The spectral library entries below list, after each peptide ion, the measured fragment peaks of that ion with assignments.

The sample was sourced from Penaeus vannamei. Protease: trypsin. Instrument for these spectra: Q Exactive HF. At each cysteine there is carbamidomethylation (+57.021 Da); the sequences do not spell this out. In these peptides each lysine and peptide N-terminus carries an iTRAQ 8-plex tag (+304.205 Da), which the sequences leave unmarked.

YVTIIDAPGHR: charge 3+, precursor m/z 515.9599
(102.055; 97) / (110.071; 887) (immonium H) / (130.066; 104) / (136.075; 640) (immonium Y) / (139.086; 153) /
(141.093; 258) / (143.101; 209) / (145.099; 282) / (147.110; 191) / (153.107; 296) /
(156.076; 480) / (156.100; 107) / (157.097; 169) / (158.080; 278) / (158.093; 109) (y1-NH3) /
(159.091; 106) / (159.104; 270) / (160.087; 523) / (161.110; 146) / (163.097; 226) /
(163.111; 210) / (175.119; 712) (y1) / (183.112; 116) (VT-H2O internal) / (187.144; 189) / (201.123; 114) (VT internal) /
(201.182; 391) / (203.183; 312) / (205.191; 106) / (219.192; 369) / (221.193; 260) /
(223.201; 128) / (229.118; 140) (ID internal) / (233.629; 251) (y4++) / (253.078; 260) / (288.203; 115) /
(303.167; 103) / (305.208; 399) / (323.216; 275) / (325.693; 170) / (369.198; 136) (y3) /
(376.241; 260) / (393.234; 358) / (404.275; 96) / (417.291; 359) / (420.235; 101) /
(440.278; 206) (a1) / (442.271; 151) / (449.227; 133) (y4-NH3) / (451.314; 666) / (466.250; 743) (y4) /
(468.272; 888) (b1) / (497.265; 381) / (498.275; 119) / (537.288; 999) (y5) / (567.341; 529) (b2) /
(575.354; 99) / (624.371; 155) / (650.378; 736) (b3-H2O) / (652.312; 780) (y6) / (668.388; 581) (b3) /
(763.464; 116) (b4-H2O) / (765.397; 395) (y7) / (781.475; 208) (b4) / (878.480; 103) (y8)
Reliability: 0.99

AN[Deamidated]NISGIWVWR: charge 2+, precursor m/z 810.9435
(130.065; 50) / (136.076; 42) / (143.101; 156) / (143.110; 65) / (145.100; 205) /
(145.110; 91) / (158.092; 51) (y1-NH3) / (159.092; 282) (immonium W) / (161.110; 37) / (163.111; 78) /
(175.119; 364) (y1) / (201.182; 416) / (219.192; 263) / (286.156; 46) (WV internal) / (288.203; 177) /
(289.161; 52) / (298.140; 57) / (304.228; 95) / (305.209; 143) / (313.175; 50) /
(327.144; 38) / (344.171; 160) (y2-NH3) / (348.252; 80) (a1) / (361.198; 121) (y2) / (375.244; 46) /
(376.248; 663) (b1) / (394.259; 124) / (420.239; 66) / (444.223; 36) (SGIW internal) / (451.314; 67) /
(460.269; 61) (y3) / (490.273; 83) / (491.274; 998) (b2) / (497.225; 44) / (605.318; 115) (b3) /
(629.320; 44) (y4-NH3) / (645.357; 38) / (646.347; 114) (y4) / (718.403; 50) (b4) / (752.447; 53) /
(801.935; 61) (precursor-H2O++) / (802.437; 88) (precursor-NH3++) / (816.451; 75) (y6) / (862.461; 93) (b6) / (903.485; 151) (y7) /
(975.541; 147) (b7) / (976.585; 46) / (1016.570; 102) (y8) / (1113.593; 62) (y9-NH3) / (1130.611; 999) (y9) /
(1156.596; 40) / (1161.611; 74) (b8) / (1199.631; 55) / (1228.624; 71) (y10-NH3) / (1245.639; 479) (y10) /
(1260.695; 43) (b9) / (1299.656; 44) / (1316.674; 720) / (1374.696; 43) / (1402.686; 123) /
(1460.783; 49) / (1461.758; 43) / (1476.783; 86) / (1478.778; 182)
Reliability: 0.99

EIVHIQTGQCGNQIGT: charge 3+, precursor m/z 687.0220
(101.071; 179) (immonium Q) / (110.072; 652) (immonium H) / (133.043; 126) (immonium C(cam)) / (136.076; 166) / (139.086; 101) /
(141.093; 235) / (143.099; 203) / (145.100; 316) / (145.110; 101) / (147.110; 225) /
(149.116; 108) / (159.077; 230) (y2-H2O) / (159.103; 153) / (160.089; 109) / (161.110; 85) /
(163.111; 194) / (169.097; 88) / (175.119; 267) / (201.182; 659) / (203.184; 326) /
(205.190; 164) / (219.192; 586) / (221.194; 352) / (223.200; 216) / (240.134; 92) /
(253.079; 192) / (255.085; 144) / (272.159; 87) (y3-H2O) / (305.208; 301) / (323.217; 210) /
(364.266; 87) / (369.256; 141) / (373.224; 118) / (376.243; 93) / (379.699; 209) /
(387.271; 93) / (392.236; 203) (b4++) / (434.252; 144) (b1) / (436.248; 126) / (451.315; 451) /
(469.298; 111) / (512.808; 151) (b6++) / (533.820; 377) / (547.341; 146) (b2) / (576.368; 103) /
(585.403; 147) / (590.363; 497) / (591.844; 136) (b8++) / (600.357; 154) / (646.408; 209) (b3) /
(646.904; 261) / (655.872; 286) (b9++) / (666.409; 224) / (668.387; 999) / (678.340; 103) /
(678.847; 114) / (679.349; 273) / (764.394; 88) (b11++) / (765.482; 156) / (783.471; 180) (b4) /
(821.418; 144) (b12++) / (869.486; 137) / (877.557; 106) / (1071.560; 169)
Reliability: 0.99